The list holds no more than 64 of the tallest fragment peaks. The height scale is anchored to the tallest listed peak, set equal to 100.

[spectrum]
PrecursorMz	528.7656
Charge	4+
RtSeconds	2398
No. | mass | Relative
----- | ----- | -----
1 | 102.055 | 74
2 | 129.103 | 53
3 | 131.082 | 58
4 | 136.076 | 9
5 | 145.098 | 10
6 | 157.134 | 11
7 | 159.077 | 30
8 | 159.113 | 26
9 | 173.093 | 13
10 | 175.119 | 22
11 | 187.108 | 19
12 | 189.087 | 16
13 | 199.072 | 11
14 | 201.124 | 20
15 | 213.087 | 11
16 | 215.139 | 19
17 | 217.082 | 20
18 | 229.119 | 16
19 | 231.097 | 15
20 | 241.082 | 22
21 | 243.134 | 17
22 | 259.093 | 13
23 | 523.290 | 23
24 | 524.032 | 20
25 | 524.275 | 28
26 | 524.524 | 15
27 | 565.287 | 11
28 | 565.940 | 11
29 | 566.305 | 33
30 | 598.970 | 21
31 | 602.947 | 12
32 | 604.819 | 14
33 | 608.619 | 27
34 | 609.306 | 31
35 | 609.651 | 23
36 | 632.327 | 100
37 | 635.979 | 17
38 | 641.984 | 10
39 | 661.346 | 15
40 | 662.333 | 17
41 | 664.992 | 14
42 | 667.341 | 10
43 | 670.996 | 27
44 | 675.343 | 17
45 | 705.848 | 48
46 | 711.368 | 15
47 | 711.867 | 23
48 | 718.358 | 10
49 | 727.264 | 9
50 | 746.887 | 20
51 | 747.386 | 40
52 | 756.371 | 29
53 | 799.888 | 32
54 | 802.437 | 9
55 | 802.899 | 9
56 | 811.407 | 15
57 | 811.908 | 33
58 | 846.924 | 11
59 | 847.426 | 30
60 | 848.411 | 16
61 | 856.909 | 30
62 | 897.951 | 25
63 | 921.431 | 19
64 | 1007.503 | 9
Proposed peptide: SAIELSTSDYDKEKLQER, 0.99
Modifications: none
Molecular formula: C89H146N24O35
Precursor error: -2.3 ppm
Precursor neutral mass: 2111.033 Da
Explained peaks: immonium E at 102.055 | a2 at 131.082 | immonium Y at 136.076 | b2 at 159.077 | y1 at 175.119 | y8++ at 523.290 | y9++ at 604.819 | y10++ at 662.333 | y11++ at 705.848 | y12++ at 756.371 | y13++ at 799.888 | y6 at 802.437 | y14-H2O++ at 847.426

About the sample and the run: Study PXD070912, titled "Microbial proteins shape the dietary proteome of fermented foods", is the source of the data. Metaproteomic survey of 17 fermented foods, each analysed in triplicate, to measure how much microbial protein contributes to the food proteome. This subset holds three tempeh runs. Sample conditions: material: tempeh; extract: SDS lysate, S-Trap tryptic peptides. The peptides result from digestion with trypsin. Setup: Orbitrap Exploris 480, HCD.